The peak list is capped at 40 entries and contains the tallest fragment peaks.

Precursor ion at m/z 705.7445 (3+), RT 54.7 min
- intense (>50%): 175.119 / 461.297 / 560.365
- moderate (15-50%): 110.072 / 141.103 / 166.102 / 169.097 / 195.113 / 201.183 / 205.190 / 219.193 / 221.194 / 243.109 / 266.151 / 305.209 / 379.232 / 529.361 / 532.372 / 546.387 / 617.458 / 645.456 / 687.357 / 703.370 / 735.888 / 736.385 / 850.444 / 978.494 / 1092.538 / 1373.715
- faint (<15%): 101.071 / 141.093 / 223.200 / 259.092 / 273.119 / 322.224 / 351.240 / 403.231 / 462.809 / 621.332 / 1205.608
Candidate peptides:
1. LK[iTRAQ8plex]VPPAINQFTQALDR (confidence 99%)
Chemical formula: C89[13C]7H159N26[15N]O26 | Calculated monoisotopic mass: 2114.2155 Da | Error: -1.8 ppm | Matched intensity: 75% | Bonds covered: 10 of 15 | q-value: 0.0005 | Stretches of unproven order: L1-K2, P5-A6, T11-A13, L14-D15
Peaks accounted for: b8-H2O^2+ 560.37; y1 175.12; b3 645.46; y9 1092.54; y7 850.44; y13^2+ iso1 736.39; y13^2+ 735.89; b2-NH3 529.36; y12 1373.72; PA internal 169.10; PPA internal 266.15; y6 703.37; b2 546.39; whole tag 305.21; K[iTRAQ8plex]V internal 532.37; y8 978.49; PP internal 195.11; PPAI internal 379.23; a3 617.46; y12^2+ 687.36; PA-CO internal 141.10; NQ internal 243.11; immonium Q 101.07; y3 403.23; y10 1205.61; PPAINQ internal 621.33; y2-NH3 273.12

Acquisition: Digestion protease: trypsin. Analysis was carried out on Q Exactive.